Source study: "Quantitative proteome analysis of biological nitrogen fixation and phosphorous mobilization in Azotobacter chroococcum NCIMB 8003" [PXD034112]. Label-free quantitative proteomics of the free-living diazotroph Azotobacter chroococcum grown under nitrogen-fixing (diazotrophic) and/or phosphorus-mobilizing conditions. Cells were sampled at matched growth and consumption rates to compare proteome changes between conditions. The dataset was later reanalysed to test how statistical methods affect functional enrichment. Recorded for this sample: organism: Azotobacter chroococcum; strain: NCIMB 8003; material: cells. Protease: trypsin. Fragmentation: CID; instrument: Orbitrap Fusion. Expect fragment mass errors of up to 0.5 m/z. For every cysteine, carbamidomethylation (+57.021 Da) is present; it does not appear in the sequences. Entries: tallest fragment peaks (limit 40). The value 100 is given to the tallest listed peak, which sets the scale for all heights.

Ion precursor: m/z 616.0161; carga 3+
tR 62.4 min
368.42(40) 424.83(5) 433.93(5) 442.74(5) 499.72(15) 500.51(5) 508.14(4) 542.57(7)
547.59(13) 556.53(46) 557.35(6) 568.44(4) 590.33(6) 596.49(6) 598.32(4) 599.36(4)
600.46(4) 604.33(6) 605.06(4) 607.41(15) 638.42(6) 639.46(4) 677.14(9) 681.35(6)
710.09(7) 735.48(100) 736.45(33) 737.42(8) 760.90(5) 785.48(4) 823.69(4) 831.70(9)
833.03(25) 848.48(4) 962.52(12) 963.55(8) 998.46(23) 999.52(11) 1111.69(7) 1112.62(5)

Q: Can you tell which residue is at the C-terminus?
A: The residue is lysine (K).

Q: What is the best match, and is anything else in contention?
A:
1. AITVNGQTVNIPSYQIK - confident, 99%

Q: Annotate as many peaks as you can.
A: 638.42 = y5, 735.48 = y6, 368.42 = y6^2+, 848.48 = y7, 424.83 = y7^2+, 962.52 = y8, 831.70 = y15^2+, 785.48 = b8, 442.74 = b9^2+, 998.46 = b10, 499.72 = b10^2+, 1111.69 = b11, 605.06 = b12^2+, 433.93 = b9-18^2+, 547.59 = b11-18^2+, 556.53 = b11^2+ or b6, 736.45 = y6 13C, 963.55 = y8 13C, 999.52 = b10 13C, 1112.62 = b11 13C

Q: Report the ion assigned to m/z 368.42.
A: The peak at m/z 368.42 is assigned to y6^2+, which represents the last 6 residues (PSYQIK), charge 2+.